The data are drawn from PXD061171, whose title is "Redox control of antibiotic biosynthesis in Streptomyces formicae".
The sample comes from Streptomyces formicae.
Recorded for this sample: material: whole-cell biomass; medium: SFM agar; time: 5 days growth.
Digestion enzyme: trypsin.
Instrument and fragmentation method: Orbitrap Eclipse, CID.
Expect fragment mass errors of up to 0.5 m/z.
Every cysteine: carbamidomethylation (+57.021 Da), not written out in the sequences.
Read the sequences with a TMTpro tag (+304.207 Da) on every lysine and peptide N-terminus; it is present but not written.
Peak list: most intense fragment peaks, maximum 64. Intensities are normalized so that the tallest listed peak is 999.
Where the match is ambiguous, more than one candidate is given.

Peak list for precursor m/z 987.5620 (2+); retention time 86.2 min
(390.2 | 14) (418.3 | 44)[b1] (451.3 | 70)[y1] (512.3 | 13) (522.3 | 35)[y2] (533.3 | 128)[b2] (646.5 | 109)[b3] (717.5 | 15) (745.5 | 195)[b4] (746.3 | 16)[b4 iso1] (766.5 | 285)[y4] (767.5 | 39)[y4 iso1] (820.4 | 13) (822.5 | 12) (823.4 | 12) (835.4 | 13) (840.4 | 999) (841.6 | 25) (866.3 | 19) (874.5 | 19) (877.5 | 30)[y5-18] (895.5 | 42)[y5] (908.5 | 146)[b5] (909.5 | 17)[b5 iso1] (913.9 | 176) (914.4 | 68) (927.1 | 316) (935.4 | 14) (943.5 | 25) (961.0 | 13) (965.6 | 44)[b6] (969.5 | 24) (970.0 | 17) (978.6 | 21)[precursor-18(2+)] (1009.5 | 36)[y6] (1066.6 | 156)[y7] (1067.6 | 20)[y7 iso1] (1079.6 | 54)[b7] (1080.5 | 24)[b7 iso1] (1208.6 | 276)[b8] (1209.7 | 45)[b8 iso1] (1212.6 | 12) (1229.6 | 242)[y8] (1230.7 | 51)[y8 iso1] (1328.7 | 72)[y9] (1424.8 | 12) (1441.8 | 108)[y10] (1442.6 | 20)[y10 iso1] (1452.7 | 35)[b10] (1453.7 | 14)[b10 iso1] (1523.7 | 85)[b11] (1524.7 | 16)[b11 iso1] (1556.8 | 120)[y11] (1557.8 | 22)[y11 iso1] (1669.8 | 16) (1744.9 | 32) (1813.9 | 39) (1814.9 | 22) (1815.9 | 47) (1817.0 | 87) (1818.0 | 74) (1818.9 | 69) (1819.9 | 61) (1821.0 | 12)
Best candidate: IDLVYGNEPFAK 99%
Elemental formula: C80[13C]14H146N16[15N]4O25
Bond coverage: 10 of 11
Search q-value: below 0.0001
Taxon: Streptomyces formicae